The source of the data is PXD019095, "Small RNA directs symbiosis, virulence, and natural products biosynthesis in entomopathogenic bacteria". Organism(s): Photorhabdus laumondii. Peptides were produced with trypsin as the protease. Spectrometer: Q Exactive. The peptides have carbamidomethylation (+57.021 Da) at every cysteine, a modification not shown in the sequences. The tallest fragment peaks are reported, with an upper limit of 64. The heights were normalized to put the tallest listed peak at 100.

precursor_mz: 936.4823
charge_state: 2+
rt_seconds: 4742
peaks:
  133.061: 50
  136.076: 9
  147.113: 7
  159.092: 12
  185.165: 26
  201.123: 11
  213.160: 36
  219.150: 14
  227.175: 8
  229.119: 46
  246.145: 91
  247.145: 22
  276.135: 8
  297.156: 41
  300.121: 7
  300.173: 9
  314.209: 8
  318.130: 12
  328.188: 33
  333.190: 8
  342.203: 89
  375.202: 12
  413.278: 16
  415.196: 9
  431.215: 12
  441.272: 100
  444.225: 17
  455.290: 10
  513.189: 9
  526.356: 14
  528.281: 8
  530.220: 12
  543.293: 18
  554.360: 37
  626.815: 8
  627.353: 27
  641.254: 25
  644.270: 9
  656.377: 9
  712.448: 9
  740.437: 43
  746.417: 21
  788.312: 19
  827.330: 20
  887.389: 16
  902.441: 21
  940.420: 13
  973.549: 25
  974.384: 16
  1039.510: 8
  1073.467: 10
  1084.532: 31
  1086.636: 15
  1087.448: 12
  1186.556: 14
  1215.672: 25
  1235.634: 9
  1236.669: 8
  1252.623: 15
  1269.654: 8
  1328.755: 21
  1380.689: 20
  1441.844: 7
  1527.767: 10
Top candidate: IDIVLWDDNPAQFVIN
ID confidence: secure, 99%
Modifications: none
Molecular formula: C87H130N20O26
Theoretical neutral mass: 1870.9465 Da
Error: +1.9 ppm
Share of listed intensity explained: 65%
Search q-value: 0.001
Source protein: Transcription termination/antitermination protein NusA (nusA, A0A6L9JKR9)
Location: 271-286
Species: Photorhabdus laumondii
Cleavage: one end was not made by the enzyme
Stretches of unproven order: I1-D2, D7-N9, P10-A11, F13-V14
Annotated peaks:
y1 133.061
y2 246.145
b2 229.119
b3 342.203
b4 441.272
b5 554.360
b6 740.437
b9 1084.532
b11 1252.623
b12 1380.689
y3-NH3 328.188
a2 201.123
a3 314.209
a4 413.278
a5 526.356
a6 712.448
int(IV-CO) 185.165
int(IV) 213.160
int(FV-CO) 219.150
int(FV) 247.145
int(QF) 276.135
int(PAQ) 297.156
int(LW) 300.173
int(QFV) 375.202
int(LWD) 415.196
int(PAQF) 444.225
int(LWDD) 530.220
int(PAQFV) 543.293
int(PAQFVI) 656.377
W immonium 159.092